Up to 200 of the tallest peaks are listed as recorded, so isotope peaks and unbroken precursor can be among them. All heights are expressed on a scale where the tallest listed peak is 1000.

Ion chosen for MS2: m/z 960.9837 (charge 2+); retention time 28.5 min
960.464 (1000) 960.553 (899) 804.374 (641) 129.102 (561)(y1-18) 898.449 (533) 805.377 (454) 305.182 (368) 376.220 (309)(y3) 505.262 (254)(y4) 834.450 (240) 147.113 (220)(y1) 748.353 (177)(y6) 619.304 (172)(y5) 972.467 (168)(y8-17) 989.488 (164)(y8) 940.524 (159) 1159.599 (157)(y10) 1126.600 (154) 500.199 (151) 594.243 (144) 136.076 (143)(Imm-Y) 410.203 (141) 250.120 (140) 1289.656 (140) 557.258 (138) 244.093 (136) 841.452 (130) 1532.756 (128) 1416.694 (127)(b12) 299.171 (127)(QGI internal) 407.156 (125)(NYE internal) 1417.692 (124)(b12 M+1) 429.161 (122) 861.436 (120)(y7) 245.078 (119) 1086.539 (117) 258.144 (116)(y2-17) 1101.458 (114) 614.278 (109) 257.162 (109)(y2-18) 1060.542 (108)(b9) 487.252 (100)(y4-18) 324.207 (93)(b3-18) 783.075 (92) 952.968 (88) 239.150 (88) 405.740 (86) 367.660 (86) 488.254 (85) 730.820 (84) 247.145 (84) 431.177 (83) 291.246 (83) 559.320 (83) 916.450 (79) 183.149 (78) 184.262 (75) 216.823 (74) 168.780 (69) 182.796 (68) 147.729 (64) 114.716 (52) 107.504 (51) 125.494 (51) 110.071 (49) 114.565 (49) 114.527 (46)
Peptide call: KVNYEQGIQLENETQK (confidence 99%)
Modified residues: none; Theoretical neutral mass: 1919.9589 Da; Explained intensity: 30%; Bonds covered: 8 of 15; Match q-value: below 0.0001; Order taken from the database: K1-Q6, G7-I8, T14-Q15
Likely also present: NFKQDYWVTGGPKPER (2+), giving y8 at 841.452, y9 at 940.524, y10 at 1126.600, y11 at 1289.656, y13 at 1532.756

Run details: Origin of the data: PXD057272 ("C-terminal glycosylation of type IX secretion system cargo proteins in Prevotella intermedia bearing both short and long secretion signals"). Biological source: Prevotella intermedia ATCC 25611 = DSM 20706. Sample conditions: strain: ATCC 25611; medium: brain-heart infusion and tryptic soy broth with hemin, vitamin K and cysteine; time: 24 h growth. Enzymatic digestion was performed using trypsin. MS instrument: Orbitrap Fusion Lumos.